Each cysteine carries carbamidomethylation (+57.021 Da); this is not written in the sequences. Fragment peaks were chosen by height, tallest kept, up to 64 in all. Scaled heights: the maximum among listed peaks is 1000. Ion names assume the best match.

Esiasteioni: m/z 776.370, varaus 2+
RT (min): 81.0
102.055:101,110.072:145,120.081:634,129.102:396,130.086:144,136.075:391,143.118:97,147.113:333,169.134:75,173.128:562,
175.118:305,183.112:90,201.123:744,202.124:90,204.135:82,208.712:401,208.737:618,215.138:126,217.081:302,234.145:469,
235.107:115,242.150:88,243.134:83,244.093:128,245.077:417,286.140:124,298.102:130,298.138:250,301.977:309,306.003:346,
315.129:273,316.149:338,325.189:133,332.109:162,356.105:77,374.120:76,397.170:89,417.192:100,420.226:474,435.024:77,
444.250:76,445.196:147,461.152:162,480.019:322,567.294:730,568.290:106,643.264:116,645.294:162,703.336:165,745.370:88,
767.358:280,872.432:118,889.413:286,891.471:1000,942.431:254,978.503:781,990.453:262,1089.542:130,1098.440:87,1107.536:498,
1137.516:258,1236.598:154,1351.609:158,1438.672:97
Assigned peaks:
ion	m/z
y1	147.113
y2	234.145
y3	420.226
y4	567.294
y7	891.471
y8	978.503
y9	1107.536
y10	1236.598
y11	1351.609
y12	1438.672
b2	201.123
b3	316.149
b4	445.196
y1-H2O	129.102
y1-NH3	130.086
y9-H2O	1089.542
b2-H2O	183.112
b3-H2O	298.138
b6-H2O	643.264
a2	173.128
precursor-H2O 2+	767.358
internal ES	217.081
internal DE	245.077
internal PNI	325.189
internal SDE	332.109
internal DEE	374.120
internal SDEE	461.152
internal PNIFWS	745.370
imm(E)	102.055
imm(F)	120.081
b2 iso1	202.124
Proposed peptide: LSDEESPNIFWSK [0.99]
Modified residues: none | Explained intensity: 62% | Bonds covered: 10 of 12 | Neutral mass: 1550.725 Da

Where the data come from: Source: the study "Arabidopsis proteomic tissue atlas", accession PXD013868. Source organism: Arabidopsis thaliana. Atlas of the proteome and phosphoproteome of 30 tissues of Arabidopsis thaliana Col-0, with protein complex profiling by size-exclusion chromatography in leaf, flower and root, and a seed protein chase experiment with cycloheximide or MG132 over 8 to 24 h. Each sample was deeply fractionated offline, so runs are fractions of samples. The sample: strain: Columbia-0; genotype: wild type. For digestion, trypsin was used. Setup: Q Exactive HF, HCD.